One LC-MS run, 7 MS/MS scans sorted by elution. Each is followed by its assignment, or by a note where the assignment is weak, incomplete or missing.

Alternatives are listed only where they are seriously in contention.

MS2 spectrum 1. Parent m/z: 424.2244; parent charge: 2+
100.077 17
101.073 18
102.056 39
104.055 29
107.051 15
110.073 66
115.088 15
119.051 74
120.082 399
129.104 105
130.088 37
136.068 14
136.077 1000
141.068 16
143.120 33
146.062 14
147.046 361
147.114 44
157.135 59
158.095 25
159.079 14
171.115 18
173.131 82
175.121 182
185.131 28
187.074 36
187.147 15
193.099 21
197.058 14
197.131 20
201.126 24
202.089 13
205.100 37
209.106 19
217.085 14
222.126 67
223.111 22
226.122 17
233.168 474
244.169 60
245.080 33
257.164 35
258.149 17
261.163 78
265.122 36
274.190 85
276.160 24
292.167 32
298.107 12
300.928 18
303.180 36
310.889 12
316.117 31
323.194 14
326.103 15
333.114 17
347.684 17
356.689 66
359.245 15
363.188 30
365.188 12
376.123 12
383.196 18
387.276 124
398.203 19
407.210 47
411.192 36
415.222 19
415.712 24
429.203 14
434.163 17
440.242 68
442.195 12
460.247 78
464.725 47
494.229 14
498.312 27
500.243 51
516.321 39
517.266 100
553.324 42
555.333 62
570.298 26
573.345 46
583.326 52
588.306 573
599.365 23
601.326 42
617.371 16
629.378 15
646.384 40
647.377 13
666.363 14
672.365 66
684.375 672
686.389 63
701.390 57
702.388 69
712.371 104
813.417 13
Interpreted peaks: nothing assigned
Assignment: unknown

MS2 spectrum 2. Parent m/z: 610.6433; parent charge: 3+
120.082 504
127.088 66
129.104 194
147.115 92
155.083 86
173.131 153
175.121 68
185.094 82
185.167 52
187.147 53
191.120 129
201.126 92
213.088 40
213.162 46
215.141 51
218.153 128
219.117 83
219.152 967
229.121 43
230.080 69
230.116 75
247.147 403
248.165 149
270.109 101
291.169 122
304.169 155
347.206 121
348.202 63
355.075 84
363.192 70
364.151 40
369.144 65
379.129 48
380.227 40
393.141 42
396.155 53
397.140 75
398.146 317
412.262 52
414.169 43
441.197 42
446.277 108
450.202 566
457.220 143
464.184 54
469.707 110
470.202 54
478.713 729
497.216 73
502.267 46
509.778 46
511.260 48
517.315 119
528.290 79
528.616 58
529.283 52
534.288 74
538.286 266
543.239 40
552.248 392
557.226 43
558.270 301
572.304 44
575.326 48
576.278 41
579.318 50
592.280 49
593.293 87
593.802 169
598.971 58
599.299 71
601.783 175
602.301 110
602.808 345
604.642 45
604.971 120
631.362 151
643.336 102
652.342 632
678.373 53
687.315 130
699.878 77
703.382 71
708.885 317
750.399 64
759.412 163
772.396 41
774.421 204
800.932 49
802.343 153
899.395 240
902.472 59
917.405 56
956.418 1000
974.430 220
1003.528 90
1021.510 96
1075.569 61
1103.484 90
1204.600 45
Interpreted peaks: y1 +R 175.121, y3 +AT 347.206, y4 +V 446.277, y5 +A 517.315, y6 +N 631.362, y7 2+ +K 380.227, y10 2+ +SGD 509.778, y11 +G 1075.569, y11 2+ 538.286, y12 +E 1204.600, y12 2+ 602.808, y13 2+ +V 652.342, y14 2+ +I 708.885, y15 2+ +T 759.412, y16 2+ +T[-18.0106] 800.932, y16 3+ 534.288, y17 3+ +N 572.304, b2 +DN 230.080, b4 +T[-18.0106]T 414.169, y11-H2O 2+ 529.283, y12-H2O 2+ 593.802, y13-H2O 2+ 643.336, y14-H2O 2+ 699.878, y15-H2O 2+ 750.399, b4-H2O 396.155, b4-NH3 397.140, prec-H2O 3+ 604.642, prec-NH3 3+ 604.971
Assignment: DNT[-18.0106]TIVEGSGDKNAVATR
ID confidence: 0.65
Other contenders: DNTT[-18.0106]IVEGSGDKNAVATR - 0.25
Same sequence; the site is what is uncertain.

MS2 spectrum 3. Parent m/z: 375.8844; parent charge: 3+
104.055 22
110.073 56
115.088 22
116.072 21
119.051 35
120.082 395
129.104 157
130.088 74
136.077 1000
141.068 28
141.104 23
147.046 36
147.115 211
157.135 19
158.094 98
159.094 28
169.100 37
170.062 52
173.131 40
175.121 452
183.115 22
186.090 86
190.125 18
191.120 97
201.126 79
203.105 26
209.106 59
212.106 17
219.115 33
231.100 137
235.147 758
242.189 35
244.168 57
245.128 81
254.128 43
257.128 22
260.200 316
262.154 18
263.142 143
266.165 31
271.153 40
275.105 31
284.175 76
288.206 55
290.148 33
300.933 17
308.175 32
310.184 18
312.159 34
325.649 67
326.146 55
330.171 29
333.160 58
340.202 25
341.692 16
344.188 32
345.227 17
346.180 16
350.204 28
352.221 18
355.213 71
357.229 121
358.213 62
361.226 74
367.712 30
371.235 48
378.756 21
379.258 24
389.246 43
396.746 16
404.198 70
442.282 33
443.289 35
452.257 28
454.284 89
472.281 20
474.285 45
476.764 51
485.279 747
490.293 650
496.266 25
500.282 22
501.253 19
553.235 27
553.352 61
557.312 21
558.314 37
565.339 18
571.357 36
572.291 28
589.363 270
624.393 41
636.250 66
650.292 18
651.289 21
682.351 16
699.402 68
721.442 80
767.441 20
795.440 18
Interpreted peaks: y1 +K 147.115, y2 +H 284.175, y3 +A 355.213, y4 +V 454.284, y5 +V 553.352, y6 +A 624.393, y7 +P 721.442, y7 2+ 361.226, y8 2+ +A 396.746, b2 +FA 219.115, b3 +N 333.160, b4 +A 404.198, b5 +P 501.253, b6 +A 572.291, y1-H2O 129.104, y1-NH3 130.088, y2-H2O 266.165, a2 191.120, imm H 110.073, imm F 120.082
Assignment: FANAPAVVAHK selected as M+1
ID confidence: 0.99
Other contenders: n/a
Modifications: none
Molecular formula: C52H81N15O13
Monoisotopic mass: 1123.6138 Da

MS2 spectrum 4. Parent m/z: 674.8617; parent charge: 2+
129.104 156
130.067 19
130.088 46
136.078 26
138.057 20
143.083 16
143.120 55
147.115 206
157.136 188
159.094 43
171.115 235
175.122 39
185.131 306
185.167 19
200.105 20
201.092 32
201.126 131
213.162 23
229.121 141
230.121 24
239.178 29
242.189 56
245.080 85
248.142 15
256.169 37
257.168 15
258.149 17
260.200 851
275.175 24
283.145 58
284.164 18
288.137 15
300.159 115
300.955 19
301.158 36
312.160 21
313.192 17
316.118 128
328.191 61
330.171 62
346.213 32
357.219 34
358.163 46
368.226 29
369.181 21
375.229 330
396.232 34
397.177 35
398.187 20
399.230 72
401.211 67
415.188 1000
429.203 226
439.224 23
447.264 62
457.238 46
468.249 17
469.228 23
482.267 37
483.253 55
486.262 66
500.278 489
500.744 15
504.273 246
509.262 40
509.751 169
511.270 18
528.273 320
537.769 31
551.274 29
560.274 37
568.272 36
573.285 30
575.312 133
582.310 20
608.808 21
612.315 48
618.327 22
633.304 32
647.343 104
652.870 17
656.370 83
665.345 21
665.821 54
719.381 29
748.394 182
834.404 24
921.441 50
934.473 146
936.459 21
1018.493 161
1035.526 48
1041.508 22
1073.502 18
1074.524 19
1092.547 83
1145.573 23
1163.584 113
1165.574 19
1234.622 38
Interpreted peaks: y1 +K 147.115, y2 +Q 275.175, y3 +A 346.213, y4 +T 447.264, y6 +AE 647.343, y7 +T 748.394, y8 +W 934.473, y9 +T 1035.526, y10 +G 1092.547, y11 +A 1163.584, y12 +A 1234.622, b2 +IA 185.131, b3 +A 256.169, b4 +G 313.192, y1-H2O 129.104, y1-NH3 130.088, y2-NH3 258.149, y9-NH3 1018.493, y9-H2O 2+ 509.262, y9-NH3 2+ 509.751, y10-H2O 2+ 537.769, y11-H2O 1145.573, y11-H2O 2+ 573.285, y12-H2O 2+ 608.808, b5-H2O 396.232, b6-H2O 582.310, a2 157.136, internal AAG 200.105, imm W 159.094
Assignment: IAAGTWTAETAQK selected as M+1
ID confidence: 0.99
Other contenders: n/a
Modifications: none
Molecular formula: C59H94N16O20
Monoisotopic mass: 1346.6830 Da

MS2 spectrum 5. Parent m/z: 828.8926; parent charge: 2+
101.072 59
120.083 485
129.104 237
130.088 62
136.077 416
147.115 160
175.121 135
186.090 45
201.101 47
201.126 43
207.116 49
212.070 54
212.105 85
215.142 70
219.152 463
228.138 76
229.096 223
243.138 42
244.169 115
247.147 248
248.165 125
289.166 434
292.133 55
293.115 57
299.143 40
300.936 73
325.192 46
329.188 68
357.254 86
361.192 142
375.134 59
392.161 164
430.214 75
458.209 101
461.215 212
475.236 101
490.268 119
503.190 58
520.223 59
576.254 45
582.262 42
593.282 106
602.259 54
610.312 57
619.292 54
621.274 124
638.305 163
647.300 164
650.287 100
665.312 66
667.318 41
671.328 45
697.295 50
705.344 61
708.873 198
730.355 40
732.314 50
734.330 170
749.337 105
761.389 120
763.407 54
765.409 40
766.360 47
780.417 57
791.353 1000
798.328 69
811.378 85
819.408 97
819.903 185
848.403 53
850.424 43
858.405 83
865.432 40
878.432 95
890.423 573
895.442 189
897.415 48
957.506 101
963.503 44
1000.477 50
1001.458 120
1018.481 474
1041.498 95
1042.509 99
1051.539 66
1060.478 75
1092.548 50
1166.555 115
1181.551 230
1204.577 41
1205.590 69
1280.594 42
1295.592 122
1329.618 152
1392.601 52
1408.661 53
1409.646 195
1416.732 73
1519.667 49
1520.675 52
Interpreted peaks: y1 +R 175.121, y2 +N 289.166, y4 +GD 461.215, y5 +W 647.300, y6 +S 734.330, y7 +G 791.353, y8 +V 890.423, y9 +Q 1018.481, y10 +Y 1181.551, y11 +N 1295.592, y12 +N 1409.646, b2 +FV 247.147, b3 +N 361.192, b4 +N 475.236, b5 +Y 638.305, b6 +Q 766.360, b7 +V 865.432, y9-H2O 1000.477, y9-NH3 1001.458, y12-NH3 1392.601, b4-NH3 458.209, b5-NH3 621.274, b6-NH3 749.337, b7-NH3 848.403, a2 219.152, internal NN-CO 201.101, internal QV 228.138, internal NN 229.096, internal YQ 292.133, internal NNY 392.161, internal VGSW 430.214, internal NNYQ 520.223, imm Q 101.072, imm F 120.083, imm Y 136.077
Assignment: FVNNYQVGSWGDNR selected as M+1
ID confidence: 0.99
Other contenders: n/a
Modifications: none
Molecular formula: C73H102N22O23
Monoisotopic mass: 1654.7488 Da

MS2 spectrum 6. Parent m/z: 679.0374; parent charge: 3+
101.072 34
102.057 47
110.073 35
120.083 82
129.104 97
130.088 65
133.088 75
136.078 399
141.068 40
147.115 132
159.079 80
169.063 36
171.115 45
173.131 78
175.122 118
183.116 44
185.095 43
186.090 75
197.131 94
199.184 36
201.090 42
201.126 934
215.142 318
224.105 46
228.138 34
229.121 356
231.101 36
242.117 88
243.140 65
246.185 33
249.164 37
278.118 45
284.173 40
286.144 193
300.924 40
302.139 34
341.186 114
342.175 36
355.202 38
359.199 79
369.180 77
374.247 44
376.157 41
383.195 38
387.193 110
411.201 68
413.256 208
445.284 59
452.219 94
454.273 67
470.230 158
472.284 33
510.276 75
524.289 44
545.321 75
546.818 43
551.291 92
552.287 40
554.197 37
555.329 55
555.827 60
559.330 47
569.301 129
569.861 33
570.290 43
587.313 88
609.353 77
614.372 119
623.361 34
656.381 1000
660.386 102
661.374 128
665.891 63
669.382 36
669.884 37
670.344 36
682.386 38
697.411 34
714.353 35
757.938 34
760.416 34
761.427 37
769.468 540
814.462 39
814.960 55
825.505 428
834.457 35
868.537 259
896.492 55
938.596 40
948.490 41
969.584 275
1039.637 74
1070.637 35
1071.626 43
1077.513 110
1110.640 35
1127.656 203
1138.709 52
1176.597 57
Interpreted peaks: y1 +K 147.115, y7 825.505, y7 2+ 413.256, y8 +I 938.596, y9 +T 1039.637, y10 +V 1138.709, y10 2+ 569.861, y14 2+ 814.462, b2 +EI 243.140, y1-H2O 129.104, y1-NH3 130.088, b9-H2O 1077.513, a1 102.057, a2 215.142, imm Y 136.078, y14 2+ isotope 814.960
Assignment: EIYNM[+15.9949]EVVTIPTNRPIK selected as M+2
ID confidence: 0.45
Other contenders: EIYN[+0.9840]M[+15.9949]EVVTIPTNRPIK selected as M+1 - 0.30
A deamidated peptide is hard to tell from a heavier isotope of the unmodified one.

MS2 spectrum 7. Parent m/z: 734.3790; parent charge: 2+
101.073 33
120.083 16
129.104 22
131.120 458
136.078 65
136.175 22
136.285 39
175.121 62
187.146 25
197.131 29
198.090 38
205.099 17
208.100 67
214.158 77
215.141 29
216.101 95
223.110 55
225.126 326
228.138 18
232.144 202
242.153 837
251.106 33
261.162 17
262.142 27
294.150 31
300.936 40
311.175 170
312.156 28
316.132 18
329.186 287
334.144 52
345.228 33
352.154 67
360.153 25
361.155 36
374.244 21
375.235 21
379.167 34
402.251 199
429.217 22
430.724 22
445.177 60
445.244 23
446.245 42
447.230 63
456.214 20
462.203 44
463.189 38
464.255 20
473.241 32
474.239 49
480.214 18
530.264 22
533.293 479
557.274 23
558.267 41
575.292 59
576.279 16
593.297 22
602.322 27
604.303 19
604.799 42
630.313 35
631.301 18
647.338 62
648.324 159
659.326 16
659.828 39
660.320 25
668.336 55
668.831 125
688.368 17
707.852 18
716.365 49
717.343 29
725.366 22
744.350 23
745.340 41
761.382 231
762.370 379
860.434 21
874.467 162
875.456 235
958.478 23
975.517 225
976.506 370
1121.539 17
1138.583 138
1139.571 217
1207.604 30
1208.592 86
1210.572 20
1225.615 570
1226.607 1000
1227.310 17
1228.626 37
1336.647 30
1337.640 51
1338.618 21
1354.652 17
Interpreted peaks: y1 +R 175.121, y2 +G 232.144, y3 +I 345.228, y4 +G 402.251, y5 +M 533.293, y6 +N[+0.9840] 648.324, y7 +N 762.370, y8 +I 875.456, y9 +T 976.506, y10 +Y 1139.571, y11 +S 1226.607, y12 +Q 1354.652, b2 +IQ 242.153, b3 +S 329.186, b5 +YT 593.297, y6-NH3 631.301, y7-NH3 745.340, y9-H2O 958.478, y10-H2O 1121.539, y11-H2O 1208.592, y11-H2O 2+ 604.799, y12-H2O 1336.647, y12-NH3 1337.640, y12-H2O 2+ 668.831, b2-NH3 225.126, b3-H2O 311.175, b3-NH3 312.156, b4-H2O 474.239, b5-H2O 575.292, b5-NH3 576.279, b6-H2O 688.368, a2 214.158, prec-H2O 2+ 725.366, internal TI-CO 187.146, internal TI-H2O 197.131, internal QS-H2O 198.090, internal TI 215.141, internal QS 216.101, internal SY-CO 223.110, internal IN 228.138, internal SY 251.106, internal SYT-H2O 334.144, internal SYT 352.154, internal QSY-H2O 361.155, internal QSY 379.167, internal QSYT 480.214, imm Q 101.073, imm Y 136.078
Assignment: IQSYTINN[+0.9840]MGIGR
ID confidence: 0.85
Other contenders: IQSYTIN[+0.9840]NMGIGR - 0.10
Same sequence; the site is what is uncertain.
Modifications: deamidation on N8
Molecular formula: C62H102N18O21S
Monoisotopic mass: 1466.7188 Da
Precursor error: +16.8 ppm

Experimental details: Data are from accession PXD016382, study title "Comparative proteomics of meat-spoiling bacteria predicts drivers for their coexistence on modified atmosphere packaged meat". Recorded for this sample: material: bacterial cells; medium: meat simulation medium; time: exponential growth phase. The digest was prepared with trypsin. Data were collected with HCD fragmentation on Q Exactive HF-X.